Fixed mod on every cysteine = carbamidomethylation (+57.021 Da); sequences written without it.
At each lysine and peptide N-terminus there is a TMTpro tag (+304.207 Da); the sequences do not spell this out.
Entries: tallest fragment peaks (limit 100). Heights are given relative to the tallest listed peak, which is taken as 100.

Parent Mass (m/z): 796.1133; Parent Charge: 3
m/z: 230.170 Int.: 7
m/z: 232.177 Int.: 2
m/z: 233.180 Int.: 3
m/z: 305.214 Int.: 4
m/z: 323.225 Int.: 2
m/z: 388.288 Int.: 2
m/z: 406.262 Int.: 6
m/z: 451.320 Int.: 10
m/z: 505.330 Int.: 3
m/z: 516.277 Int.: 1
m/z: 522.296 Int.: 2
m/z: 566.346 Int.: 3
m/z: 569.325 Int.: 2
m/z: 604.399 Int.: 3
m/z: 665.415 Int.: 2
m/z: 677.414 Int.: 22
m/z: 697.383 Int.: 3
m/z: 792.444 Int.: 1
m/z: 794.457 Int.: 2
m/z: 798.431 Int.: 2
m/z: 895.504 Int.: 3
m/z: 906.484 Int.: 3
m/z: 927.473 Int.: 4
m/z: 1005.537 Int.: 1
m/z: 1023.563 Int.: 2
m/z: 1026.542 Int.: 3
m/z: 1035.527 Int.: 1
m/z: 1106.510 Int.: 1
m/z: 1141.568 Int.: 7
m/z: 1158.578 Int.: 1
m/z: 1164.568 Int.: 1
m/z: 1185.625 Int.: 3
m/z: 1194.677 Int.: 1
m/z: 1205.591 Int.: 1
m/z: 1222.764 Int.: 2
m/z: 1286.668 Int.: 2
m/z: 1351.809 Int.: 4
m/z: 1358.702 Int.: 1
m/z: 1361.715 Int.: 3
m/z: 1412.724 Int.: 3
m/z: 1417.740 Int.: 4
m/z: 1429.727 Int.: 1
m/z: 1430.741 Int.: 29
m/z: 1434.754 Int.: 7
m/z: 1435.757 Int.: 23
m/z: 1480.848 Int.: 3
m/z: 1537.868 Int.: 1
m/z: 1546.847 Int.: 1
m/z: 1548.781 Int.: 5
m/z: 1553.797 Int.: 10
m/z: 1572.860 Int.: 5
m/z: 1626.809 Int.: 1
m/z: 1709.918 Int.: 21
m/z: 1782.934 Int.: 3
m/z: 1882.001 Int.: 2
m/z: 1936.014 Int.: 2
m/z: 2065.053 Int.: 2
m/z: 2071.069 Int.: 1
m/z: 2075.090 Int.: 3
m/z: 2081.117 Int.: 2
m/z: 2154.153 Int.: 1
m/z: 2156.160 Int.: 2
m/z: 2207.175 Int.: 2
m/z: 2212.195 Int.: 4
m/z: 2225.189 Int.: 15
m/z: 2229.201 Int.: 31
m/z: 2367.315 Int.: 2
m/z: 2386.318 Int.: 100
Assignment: TVVGKEEEGGDPEK
Confidence: 99%
Modified residues: only the fixed ones
Chemical formula: C85[13C]21H175N19[15N]6O35
Backbone bonds with an ion: 10 of 13
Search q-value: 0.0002
Residues the ladder does not order: G4-E6, P12-E13
Marked peaks: 451.320 is y(1) | 677.414 is y(3) | 792.444 is y(4) | 906.484 is y(6) | 1035.527 is y(7) | 1164.568 is y(8) | 1782.934 is y(11) | 1882.001 is y(12) | 406.262 is b(1) | 505.330 is b(2) | 604.399 is b(3) | 1222.764 is b(6) | 1351.809 is b(7) | 1480.848 is b(8) | 1537.868 is b(9) | 1709.918 is b(11) | 1936.014 is b(13) | 2386.318 is prec | 305.214 is tag ion

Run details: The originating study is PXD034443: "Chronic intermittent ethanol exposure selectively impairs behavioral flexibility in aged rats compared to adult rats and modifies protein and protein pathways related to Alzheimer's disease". The material is from Rattus norvegicus. Conditions of this sample: material: hippocampus; time: young adult (8 weeks old at start); tmt mix: ethanol gavage and water gavage rats; fraction: 21. The protease here was trypsin. Instrument = Q Exactive HF.